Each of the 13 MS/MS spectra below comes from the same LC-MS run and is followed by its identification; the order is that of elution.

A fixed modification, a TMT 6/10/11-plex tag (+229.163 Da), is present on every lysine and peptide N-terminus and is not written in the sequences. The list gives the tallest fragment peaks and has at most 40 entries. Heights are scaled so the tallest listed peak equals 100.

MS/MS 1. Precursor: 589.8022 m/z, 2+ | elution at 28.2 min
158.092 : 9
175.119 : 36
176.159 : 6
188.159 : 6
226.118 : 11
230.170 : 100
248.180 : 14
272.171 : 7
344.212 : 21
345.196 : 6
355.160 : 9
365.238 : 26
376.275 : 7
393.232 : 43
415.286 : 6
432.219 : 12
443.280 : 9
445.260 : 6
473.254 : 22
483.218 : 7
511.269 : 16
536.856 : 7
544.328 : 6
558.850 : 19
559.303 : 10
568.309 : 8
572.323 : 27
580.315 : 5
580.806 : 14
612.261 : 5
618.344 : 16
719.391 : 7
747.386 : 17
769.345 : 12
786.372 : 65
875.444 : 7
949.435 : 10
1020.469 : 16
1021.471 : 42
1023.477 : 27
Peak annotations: 230.17 is tag ion, 786.37 is y6, 393.23 is b1, 175.12 is y1, 365.24 is a1, 747.39 is b4, 618.34 is b3, 769.35 is y6-NH3, 432.22 is y3, 355.16 is int PQE, 158.09 is y1-NH3, 483.22 is int PQEQ, 719.39 is a4, 875.44 is b5, 612.26 is int PQEQE
Assignment: YPQEQER (very strong, 98%)
Molecular formula: C48[13C]4H80N13[15N]O17

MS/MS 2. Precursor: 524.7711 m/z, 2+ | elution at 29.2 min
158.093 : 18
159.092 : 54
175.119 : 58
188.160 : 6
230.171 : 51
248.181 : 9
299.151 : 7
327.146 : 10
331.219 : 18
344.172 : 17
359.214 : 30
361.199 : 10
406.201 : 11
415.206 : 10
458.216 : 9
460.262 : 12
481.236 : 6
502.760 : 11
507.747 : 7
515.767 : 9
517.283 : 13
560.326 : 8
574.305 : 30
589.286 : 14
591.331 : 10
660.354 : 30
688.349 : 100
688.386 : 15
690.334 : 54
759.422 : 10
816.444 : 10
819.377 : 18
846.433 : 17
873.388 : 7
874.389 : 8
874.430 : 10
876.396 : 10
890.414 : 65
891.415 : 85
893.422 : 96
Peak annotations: 688.35 is b5, 175.12 is y1, 159.09 is immonium W, 690.33 is y6, 230.17 is tag ion, 574.31 is b4, 359.21 is b1, 660.35 is a5, 158.09 is y1-NH3, 331.22 is a1, 846.43 is a6, 344.17 is y2-NH3, 589.29 is y5, 517.28 is b3, 460.26 is b2, 361.20 is y2, 874.43 is b6, 515.77 is prec-H2O²⁺, 458.22 is y3-NH3
Assignment: ETGGNWR (very strong, 99%)
Molecular formula: C42[13C]4H70N13[15N]O14 | Protein's organism: Drosophila melanogaster

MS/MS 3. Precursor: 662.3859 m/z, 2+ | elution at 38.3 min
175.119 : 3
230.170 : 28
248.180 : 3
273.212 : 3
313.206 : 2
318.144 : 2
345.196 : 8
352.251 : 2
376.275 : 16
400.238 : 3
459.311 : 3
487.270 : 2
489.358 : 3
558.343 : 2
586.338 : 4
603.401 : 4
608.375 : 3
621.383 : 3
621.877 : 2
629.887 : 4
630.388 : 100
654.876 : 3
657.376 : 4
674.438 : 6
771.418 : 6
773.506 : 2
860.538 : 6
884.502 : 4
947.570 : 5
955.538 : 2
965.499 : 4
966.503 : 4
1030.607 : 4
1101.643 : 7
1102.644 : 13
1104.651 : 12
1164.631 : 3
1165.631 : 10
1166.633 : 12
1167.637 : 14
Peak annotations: 630.39 is prec-CH4SO²⁺, 230.17 is tag ion, 376.28 is y1, 860.54 is y6, 771.42 is b6-CH4SO, 674.44 is y4, 947.57 is y7, 657.38 is b5-CH4SO, 884.50 is b7-CH4SO, 603.40 is y3, 586.34 is b4-CH4SO, 489.36 is y2, 400.24 is b2-CH4SO, 487.27 is b3-CH4SO, 773.51 is y5
Assignment: M[Oxidation]SSVANIK (strong, 90%)
Molecular formula: C51[13C]8H104N12[15N]2O17S

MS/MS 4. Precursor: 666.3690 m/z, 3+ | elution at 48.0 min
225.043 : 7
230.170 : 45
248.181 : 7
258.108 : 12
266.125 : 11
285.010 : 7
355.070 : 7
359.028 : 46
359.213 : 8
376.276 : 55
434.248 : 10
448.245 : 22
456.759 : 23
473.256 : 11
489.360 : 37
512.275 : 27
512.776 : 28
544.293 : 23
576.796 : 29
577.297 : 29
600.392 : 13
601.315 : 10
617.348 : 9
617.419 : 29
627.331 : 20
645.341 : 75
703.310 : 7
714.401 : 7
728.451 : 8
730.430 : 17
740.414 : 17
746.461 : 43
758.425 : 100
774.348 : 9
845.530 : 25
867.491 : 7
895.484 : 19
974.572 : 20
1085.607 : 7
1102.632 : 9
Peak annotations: 758.43 is b5, 645.34 is b4, 376.28 is y1, 230.17 is tag ion, 746.46 is y4, 489.36 is y2, 577.30 is b8²⁺ 13C, 576.80 is b8²⁺, 617.42 is y3, 512.78 is b7²⁺ 13C, 512.28 is b7²⁺, 845.53 is y5, 544.29 is b3, 448.25 is b6²⁺, 627.33 is b4-H2O, 974.57 is y6, 895.48 is b6, 730.43 is a5, 740.41 is b5-H2O, 600.39 is y3-NH3, 258.11 is int QE, 266.13 is int HQ, 473.26 is b2, 617.35 is a4, 1102.63 is y7, 728.45 is y4-H2O, 359.21 is b1, 1085.61 is y7-NH3, 867.49 is a6
Assignment: ENATLHQEVEQLK (strong, 90%)
Molecular formula: C81[13C]8H147N21[15N]2O28 | Protein's organism: Drosophila melanogaster

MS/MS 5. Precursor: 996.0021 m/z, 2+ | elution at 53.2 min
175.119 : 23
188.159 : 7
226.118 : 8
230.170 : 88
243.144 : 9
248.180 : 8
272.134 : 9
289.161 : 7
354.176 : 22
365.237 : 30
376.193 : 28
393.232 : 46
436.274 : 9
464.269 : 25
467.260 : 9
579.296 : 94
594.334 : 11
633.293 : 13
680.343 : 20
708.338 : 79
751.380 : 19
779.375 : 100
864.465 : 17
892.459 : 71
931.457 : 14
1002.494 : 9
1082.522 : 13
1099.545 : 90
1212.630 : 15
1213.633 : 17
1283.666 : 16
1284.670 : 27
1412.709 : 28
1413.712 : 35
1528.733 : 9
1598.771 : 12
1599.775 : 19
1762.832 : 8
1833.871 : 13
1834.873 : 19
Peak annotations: 779.38 is b5, 579.30 is b3, 1099.55 is y11, 230.17 is tag ion, 708.34 is b4, 892.46 is b6, 393.23 is b1, 1413.71 is y14 13C, 365.24 is a1, 1412.71 is y14, 376.19 is y3, 464.27 is b2, 175.12 is y1, 354.18 is int PAGQ, 680.34 is a4, 751.38 is a5, 1599.78 is y16 13C, 1213.63 is y12 13C, 864.47 is a6, 1283.67 is y13, 1212.63 is y12, 931.46 is y9, 1082.52 is y11-NH3, 633.29 is y6, 1598.77 is y16, 1002.49 is y10, 272.13 is y2-NH3, 436.27 is a2, 467.26 is int PAGQL, 226.12 is int PAG, 289.16 is y2
Assignment: YADEALPAGQLGAESNR (very strong, 99%)
Molecular formula: C82[13C]4H136N23[15N]O30 | Protein's organism: Drosophila melanogaster

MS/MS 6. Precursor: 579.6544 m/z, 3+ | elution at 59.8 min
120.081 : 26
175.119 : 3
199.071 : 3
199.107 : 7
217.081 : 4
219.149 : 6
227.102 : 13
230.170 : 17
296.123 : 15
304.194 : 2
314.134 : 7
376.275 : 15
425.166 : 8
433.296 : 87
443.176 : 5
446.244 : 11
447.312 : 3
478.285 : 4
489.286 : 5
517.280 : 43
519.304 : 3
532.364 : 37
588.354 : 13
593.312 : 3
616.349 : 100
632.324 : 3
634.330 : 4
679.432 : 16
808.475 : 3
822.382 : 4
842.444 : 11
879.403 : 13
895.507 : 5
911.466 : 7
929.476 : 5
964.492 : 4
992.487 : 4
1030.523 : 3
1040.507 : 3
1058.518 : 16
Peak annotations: 616.35 is b4, 433.30 is y2, 517.28 is b3, 532.36 is y3, 120.08 is immonium F, 230.17 is tag ion, 1058.52 is b8, 679.43 is y4, 296.12 is int PES-H2O, 376.28 is y1, 588.35 is a4, 227.10 is int PE, 446.24 is b2, 842.44 is b6, 314.13 is int PES, 911.47 is b7-H2O, 199.11 is int PE-CO, 443.18 is int PESE, 489.29 is a3, 929.48 is b7, 895.51 is y6, 217.08 is int ES, 1040.51 is b8-H2O, 1030.52 is a8, 808.48 is y5, 199.07 is int ES-H2O
Assignment: SEAVPESEFVGK (very strong, 99%)
Molecular formula: C72[13C]8H127N15[15N]2O25 | Protein's organism: Drosophila melanogaster

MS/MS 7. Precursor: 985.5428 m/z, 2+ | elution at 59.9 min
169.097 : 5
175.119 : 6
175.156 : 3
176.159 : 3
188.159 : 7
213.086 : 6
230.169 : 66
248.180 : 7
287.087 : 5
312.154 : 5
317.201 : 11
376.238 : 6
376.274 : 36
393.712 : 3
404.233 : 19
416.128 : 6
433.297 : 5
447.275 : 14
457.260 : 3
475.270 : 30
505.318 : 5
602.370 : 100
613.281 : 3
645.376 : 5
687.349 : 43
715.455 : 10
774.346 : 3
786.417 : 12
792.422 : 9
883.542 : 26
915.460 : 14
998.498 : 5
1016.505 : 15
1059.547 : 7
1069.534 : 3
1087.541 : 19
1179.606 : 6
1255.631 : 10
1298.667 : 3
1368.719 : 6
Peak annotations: 602.37 is y3, 230.17 is tag ion, 687.35 is b5, 376.27 is y1, 475.27 is b3, 883.54 is y6, 404.23 is b2, 1087.54 is b9, 1016.51 is b8, 447.28 is a3, 915.46 is b7, 786.42 is b6, 317.20 is b1, 715.46 is y4, 1255.63 is b11, 1059.55 is a9, 213.09 is int PD, 376.24 is a2, 1368.72 is b12, 998.50 is b8-H2O, 312.15 is int PDV, 169.10 is int AP, 505.32 is y2, 457.26 is b3-H2O, 613.28 is int PDVETA, 1069.53 is b9-H2O
Assignment: SSAPDVETAPAIPEK (very strong, 99%)
Molecular formula: C81[13C]8H146N18[15N]2O29 | Protein's organism: Drosophila melanogaster

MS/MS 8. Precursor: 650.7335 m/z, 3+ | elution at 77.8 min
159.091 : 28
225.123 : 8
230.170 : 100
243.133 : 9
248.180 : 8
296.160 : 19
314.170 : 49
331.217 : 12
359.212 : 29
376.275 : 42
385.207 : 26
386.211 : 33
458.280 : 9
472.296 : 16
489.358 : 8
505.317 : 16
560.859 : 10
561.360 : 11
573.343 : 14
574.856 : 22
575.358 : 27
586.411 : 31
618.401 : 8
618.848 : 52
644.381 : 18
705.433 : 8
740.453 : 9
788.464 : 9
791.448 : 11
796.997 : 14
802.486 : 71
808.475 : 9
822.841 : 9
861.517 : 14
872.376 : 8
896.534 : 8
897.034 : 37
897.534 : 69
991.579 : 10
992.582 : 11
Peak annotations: 230.17 is tag ion, 802.49 is y5, 376.28 is y1, 359.21 is b1, 575.36 is b6²⁺ 13C, 574.86 is b6²⁺, 644.38 is b4, 505.32 is y2, 472.30 is b2, 573.34 is b3, 331.22 is a1, 791.45 is b5, 618.40 is y3, 705.43 is y4
Assignment: ELTAFKPSIEK (very strong, 99%)
Molecular formula: C82[13C]12H155N16[15N]3O24 | Protein's organism: Drosophila melanogaster

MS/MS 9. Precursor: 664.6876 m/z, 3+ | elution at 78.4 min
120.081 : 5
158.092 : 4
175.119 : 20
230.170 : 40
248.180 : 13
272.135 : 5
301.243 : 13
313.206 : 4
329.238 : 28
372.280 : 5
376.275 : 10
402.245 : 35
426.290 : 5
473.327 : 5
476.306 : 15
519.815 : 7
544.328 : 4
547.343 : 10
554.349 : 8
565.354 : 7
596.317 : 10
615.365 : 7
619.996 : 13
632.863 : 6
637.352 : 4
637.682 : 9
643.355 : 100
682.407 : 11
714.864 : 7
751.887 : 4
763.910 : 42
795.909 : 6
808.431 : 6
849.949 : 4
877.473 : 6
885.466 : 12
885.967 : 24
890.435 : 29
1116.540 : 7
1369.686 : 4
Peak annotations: 643.36 is prec-CH4SO³⁺, 230.17 is tag ion, 402.25 is y3, 890.44 is y7, 175.12 is y1, 682.41 is b4-CH4SO, 554.35 is b3-CH4SO, 1116.54 is y9-NH3, 808.43 is y13²⁺, 795.91 is b11²⁺, 426.29 is b2-CH4SO, 272.14 is y2-NH3, 120.08 is immonium F, 158.09 is y1-NH3, 751.89 is y12²⁺
Assignment: M[Oxidation]LQQLSRPEFDLNR (strong, 90%)
Molecular formula: C83[13C]4H143N24[15N]O26S | Protein's organism: Drosophila melanogaster

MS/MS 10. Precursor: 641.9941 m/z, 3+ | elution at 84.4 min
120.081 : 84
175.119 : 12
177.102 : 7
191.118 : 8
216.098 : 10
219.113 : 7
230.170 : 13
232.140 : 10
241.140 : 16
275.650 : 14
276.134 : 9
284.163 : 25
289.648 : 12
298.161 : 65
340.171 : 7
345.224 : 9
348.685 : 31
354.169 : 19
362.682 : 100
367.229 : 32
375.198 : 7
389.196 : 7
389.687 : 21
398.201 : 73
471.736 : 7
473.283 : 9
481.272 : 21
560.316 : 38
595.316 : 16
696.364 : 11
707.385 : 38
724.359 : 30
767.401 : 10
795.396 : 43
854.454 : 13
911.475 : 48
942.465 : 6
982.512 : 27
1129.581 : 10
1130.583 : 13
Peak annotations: 362.68 is b4²⁺, 120.08 is immonium F, 398.20 is b5²⁺, 298.16 is b3²⁺, 911.48 is y8, 795.40 is b5, 560.32 is y5, 707.39 is y6, 367.23 is b1, 724.36 is b4, 982.51 is y9, 389.69 is b5-NH3²⁺, 481.27 is b2, 354.17 is b4-NH3²⁺, 595.32 is b3, 241.14 is b2²⁺, 1130.58 is y10 13C, 854.45 is y7, 230.17 is tag ion, 175.12 is y1, 289.65 is b3-NH3²⁺, 696.36 is a4, 216.10 is int SQ, 232.14 is y2, 1129.58 is y10, 767.40 is a5, 345.22 is y3, 473.28 is y4, 276.13 is int FAG, 191.12 is int AF-CO, 389.20 is b5-H2O²⁺, 219.11 is int AF, 471.74 is b6²⁺, 942.47 is b6
Assignment: HNNEAFAGFFSQIGR (very strong, 99%)
Molecular formula: C84[13C]4H127N24[15N]O24 | Protein's organism: Drosophila melanogaster

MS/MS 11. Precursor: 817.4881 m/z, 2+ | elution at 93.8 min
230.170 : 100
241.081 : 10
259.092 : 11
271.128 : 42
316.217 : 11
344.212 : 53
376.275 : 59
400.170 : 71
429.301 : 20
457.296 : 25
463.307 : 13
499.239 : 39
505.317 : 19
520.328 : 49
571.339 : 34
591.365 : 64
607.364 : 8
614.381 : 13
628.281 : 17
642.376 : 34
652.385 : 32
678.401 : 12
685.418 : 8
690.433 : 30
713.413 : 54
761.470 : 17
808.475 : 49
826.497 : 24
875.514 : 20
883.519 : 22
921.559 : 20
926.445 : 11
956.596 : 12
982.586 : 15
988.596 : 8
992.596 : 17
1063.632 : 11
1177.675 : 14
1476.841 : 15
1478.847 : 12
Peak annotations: 230.17 is tag ion, 376.28 is y1, 713.41 is b5, 344.21 is b1, 808.48 is y5, 571.34 is b3, 642.38 is b4, 652.39 is y3, 457.30 is b2, 826.50 is b6, 883.52 is b7, 921.56 is y6, 429.30 is a2, 505.32 is y2, 992.60 is y7, 982.59 is b8, 1177.68 is y9, 614.38 is a4, 316.22 is a1, 1063.63 is y8, 685.42 is a5
Assignment: NINAAIGVFEK (very strong, 99%)
Molecular formula: C69[13C]8H126N16[15N]2O20 | Protein's organism: Drosophila melanogaster

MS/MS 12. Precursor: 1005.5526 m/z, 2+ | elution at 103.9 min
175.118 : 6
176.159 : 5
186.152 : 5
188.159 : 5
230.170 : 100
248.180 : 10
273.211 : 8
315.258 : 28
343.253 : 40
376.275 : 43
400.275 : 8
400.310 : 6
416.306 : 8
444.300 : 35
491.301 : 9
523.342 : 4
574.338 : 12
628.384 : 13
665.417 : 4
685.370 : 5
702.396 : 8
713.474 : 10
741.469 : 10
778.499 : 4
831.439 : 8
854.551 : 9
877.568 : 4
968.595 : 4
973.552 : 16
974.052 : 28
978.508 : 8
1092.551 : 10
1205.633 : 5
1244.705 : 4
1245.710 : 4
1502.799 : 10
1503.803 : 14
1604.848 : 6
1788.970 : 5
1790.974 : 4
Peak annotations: 230.17 is tag ion, 376.28 is y1, 343.25 is b1, 444.30 is b2, 974.05 is prec-CH4SO²⁺ 13C, 315.26 is a1, 973.55 is prec-CH4SO²⁺, 1503.80 is y11-CH4SO 13C, 628.38 is b4, 574.34 is y3-CH4SO, 713.47 is a5, 1502.80 is y11-CH4SO, 741.47 is b5, 1092.55 is y7-CH4SO, 491.30 is y2, 854.55 is b6, 702.40 is y4-CH4SO, 416.31 is a2, 978.51 is y6-CH4SO, 831.44 is y5-CH4SO, 1205.63 is y8-CH4SO, 523.34 is b3-H2O, 1245.71 is b9 13C, 1244.71 is b9, 968.60 is b7
Assignment: ITPSILNFEQM[Oxidation]DK (very strong, 99%)
Molecular formula: C84[13C]8H150N18[15N]2O27S | Protein's organism: Drosophila melanogaster

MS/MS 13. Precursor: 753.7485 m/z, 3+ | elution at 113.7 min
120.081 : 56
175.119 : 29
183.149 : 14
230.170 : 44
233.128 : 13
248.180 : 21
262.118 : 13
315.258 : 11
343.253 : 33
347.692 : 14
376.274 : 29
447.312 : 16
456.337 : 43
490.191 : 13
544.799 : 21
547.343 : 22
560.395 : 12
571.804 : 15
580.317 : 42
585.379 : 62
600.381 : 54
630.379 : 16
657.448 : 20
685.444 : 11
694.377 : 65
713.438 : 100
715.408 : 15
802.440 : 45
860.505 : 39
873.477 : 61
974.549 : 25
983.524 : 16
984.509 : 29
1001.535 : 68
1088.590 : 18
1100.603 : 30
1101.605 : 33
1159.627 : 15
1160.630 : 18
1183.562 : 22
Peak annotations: 713.44 is b4, 1001.54 is y9, 585.38 is b3, 873.48 is y8, 120.08 is immonium F, 600.38 is y5, 802.44 is y7, 230.17 is tag ion, 456.34 is b2, 860.51 is b5, 1101.61 is y10 13C, 343.25 is b1, 1100.60 is y10, 984.51 is y9-NH3, 175.12 is y1, 974.55 is b6, 1088.59 is b7, 1160.63 is b8 13C, 983.52 is y9-H2O, 1159.63 is b8, 715.41 is y6, 262.12 is int FN, 685.44 is a4, 315.26 is a1
Assignment: ILEQFNNAVQASDLQALR (very strong, 99%)
Molecular formula: C96[13C]4H164N27[15N]O31 | Protein's organism: Drosophila melanogaster

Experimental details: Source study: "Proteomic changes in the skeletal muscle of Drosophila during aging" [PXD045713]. Material from Drosophila melanogaster was analysed. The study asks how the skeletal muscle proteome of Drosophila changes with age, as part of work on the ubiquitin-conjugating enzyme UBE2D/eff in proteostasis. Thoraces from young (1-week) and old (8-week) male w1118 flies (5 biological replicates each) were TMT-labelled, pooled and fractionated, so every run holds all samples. Experimental condition: run type: fraction series; strain: w1118; material: thorax (skeletal muscle), male; mixed conditions: age 1 week and 8 weeks; fraction: 3. Proteolysis was carried out with trypsin. Data were collected with HCD fragmentation on Orbitrap Fusion.